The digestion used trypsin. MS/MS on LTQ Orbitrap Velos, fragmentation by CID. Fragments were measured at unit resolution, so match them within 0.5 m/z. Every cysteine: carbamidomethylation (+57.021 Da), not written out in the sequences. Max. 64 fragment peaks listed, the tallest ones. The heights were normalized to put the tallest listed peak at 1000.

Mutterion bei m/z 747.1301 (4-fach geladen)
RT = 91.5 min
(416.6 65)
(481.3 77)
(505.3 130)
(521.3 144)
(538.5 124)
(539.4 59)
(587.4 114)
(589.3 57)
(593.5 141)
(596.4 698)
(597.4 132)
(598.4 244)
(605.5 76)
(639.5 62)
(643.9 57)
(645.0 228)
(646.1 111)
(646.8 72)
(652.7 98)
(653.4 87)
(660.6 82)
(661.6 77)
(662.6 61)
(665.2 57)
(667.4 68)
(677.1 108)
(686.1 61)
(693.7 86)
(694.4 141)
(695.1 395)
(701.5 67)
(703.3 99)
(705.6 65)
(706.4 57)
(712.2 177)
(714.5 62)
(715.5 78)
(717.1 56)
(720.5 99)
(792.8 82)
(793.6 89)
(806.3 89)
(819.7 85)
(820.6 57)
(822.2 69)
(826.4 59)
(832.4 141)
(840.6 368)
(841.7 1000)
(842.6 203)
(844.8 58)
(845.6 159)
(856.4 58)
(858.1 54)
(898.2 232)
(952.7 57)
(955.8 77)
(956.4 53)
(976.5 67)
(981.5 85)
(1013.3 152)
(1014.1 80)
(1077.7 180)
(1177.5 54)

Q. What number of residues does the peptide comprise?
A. Residues: 26.

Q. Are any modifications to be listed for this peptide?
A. Yes. What should be reported: a heavy SILAC label on R1, a heavy SILAC label on R17 and a heavy SILAC label on R26.

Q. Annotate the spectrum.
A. 505.3 y4, 976.5 y9, 605.5 y11++, 792.8 y14++, 841.7 y15++, 898.2 y16++, 955.8 y17++, 1013.3 y18++, 1077.7 y19++, 521.3 b4, 695.1 b6, 481.3 b8++, 596.4 b10++, 652.7 b11++, 703.3 y6-H2O or b18+++, 832.4 b7 or b14++

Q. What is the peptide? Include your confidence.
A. R(+6)GWDSSHEDDLPVYLAR(+6)PGTTDQVPR(+6) (0.99)

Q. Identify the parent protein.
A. Isoform LCRMP-4 of Dihydropyrimidinase-related protein 3 (DPYSL3, Q14195-2), residues 6 to 31.

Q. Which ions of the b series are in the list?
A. b4, b6, b8, b10 and b11.

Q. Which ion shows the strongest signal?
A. It is y15++ at m/z 841.7: the last 15 residues (PVYLARPGTTDQVPR), charge 2+.

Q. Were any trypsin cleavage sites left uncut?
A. Zero missed sites.